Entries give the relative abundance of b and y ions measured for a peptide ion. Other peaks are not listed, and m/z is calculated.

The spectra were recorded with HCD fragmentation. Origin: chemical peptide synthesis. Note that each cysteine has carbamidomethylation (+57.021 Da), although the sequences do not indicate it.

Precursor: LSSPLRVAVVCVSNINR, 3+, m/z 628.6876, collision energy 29
175.119	21	y1
201.123	22	b2
289.162	8	y2
402.246	9	y3
412.753	7	b8²⁺
431.714	13	y7²⁺
462.287	11	b9²⁺
481.248	10	y8²⁺
511.821	7	b10²⁺
516.289	22	y4
591.837	6	b11²⁺
603.321	100	y5
702.389	59	y6
798.954	49	y14²⁺
824.499	18	b8
842.470	66	y15²⁺
862.420	56	y7
885.986	54	y16²⁺
923.567	39	b9
961.488	20	y8
1022.636	27	b10
1182.666	9	b11

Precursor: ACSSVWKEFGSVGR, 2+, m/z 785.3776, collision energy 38
175.119	100	y1
232.075	65	b2
232.140	13	y2
319.107	11	b3
418.241	9	y4
440.238	5	y8²⁺
475.262	22	y5
622.331	52	y6
751.373	76	y7
879.468	70	y8
1065.548	100	y9
1164.616	20	y10
1251.648	15	y11
1338.680	22	y12

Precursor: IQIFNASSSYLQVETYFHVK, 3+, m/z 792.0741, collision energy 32
147.113	16	y1
242.150	100	b2
246.181	7	y2
355.234	14	b3
383.240	20	y3
530.309	17	y4
687.382	7	b6
693.372	10	y5
794.420	27	y6
923.462	44	y7
936.960	8	y16²⁺
1010.494	5	y17²⁺
1022.531	43	y8
1150.589	32	y9
1263.673	25	y10
1426.737	15	y11
1513.769	9	y12
1600.801	8	y13
1687.833	8	y14
1758.870	4	y15

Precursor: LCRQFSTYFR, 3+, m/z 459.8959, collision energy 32
175.119	23	y1
215.615	1	b3²⁺
243.129	1	y3²⁺
274.122	4	b2
279.644	6	b4²⁺
293.653	1	y4²⁺
322.187	19	y2
353.179	2	b5²⁺
396.695	1	b6²⁺
430.223	9	b3
485.251	31	y3
552.783	20	y8²⁺
558.282	13	b4
586.298	43	y4
602.284	1	b9²⁺
632.798	100	y9²⁺
673.330	34	y5
705.350	5	b5
792.382	2	b6
820.399	6	y6
893.430	1	b7
948.457	4	y7